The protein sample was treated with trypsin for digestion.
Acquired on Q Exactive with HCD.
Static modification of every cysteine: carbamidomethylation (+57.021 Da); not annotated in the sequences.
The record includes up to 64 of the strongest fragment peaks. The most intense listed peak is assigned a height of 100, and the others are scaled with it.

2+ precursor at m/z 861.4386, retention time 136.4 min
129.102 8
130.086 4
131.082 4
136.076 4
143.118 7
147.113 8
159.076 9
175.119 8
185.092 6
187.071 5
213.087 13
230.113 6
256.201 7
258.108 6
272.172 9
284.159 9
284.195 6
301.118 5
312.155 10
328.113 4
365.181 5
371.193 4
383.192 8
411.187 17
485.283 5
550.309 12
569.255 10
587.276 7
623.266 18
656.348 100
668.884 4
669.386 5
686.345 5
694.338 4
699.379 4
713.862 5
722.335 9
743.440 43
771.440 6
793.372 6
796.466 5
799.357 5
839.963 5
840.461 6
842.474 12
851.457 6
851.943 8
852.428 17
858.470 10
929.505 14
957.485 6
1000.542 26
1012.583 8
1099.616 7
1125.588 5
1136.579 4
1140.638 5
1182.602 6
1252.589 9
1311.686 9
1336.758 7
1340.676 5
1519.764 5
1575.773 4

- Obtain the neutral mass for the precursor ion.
  1720.863 Da. Working: subtract the proton mass 1.00728 from the m/z, then multiply by 2.

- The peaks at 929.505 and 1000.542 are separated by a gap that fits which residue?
  Gap: 71.037 | Match: alanine (A) | Residue mass: 71.037

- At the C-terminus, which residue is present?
  Lysine, K.

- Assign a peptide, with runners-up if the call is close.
    (pyro)-QLADPDVAADPTRLEK, probability 0.99

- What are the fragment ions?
  656.348 (y12 2+), 743.440 (y6), 1000.542 (y9), 623.266 (b6), 852.428 (precursor-H2O 2+), 411.187 (b4), 929.505 (y8), 213.087 (internal-DP), 550.309 (y10 2+), 858.470 (y7), 569.255 (internal-PDVAAD), 312.155 (internal-PDV), 722.335 (b7), 1311.686 (y12), 159.076 (internal-AD-CO), 129.102 (y1-H2O), 383.192 (a4), 147.113 (y1), 1099.616 (y10), 185.092 (internal-DP-CO), 840.461 (y7-H2O), 793.372 (b8), 258.108 (internal-AAD), 187.071 (internal-AD), 713.862 (y13 2+), 1575.773 (b15), 328.113 (internal-DPD), 694.338 (a7), 130.086 (y1-NH3)

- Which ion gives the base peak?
  Peak m/z 656.348 -> y12 2+: the last 12 residues (PDVAADPTRLEK), charge 2+.

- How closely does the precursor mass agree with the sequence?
  Referenced to the computed m/z of 861.4389, the error is -0.3 ppm.

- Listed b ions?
  b4, b6, b7, b8 and b15.

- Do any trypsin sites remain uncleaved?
  The chain stayed uncut after R13, which makes 1.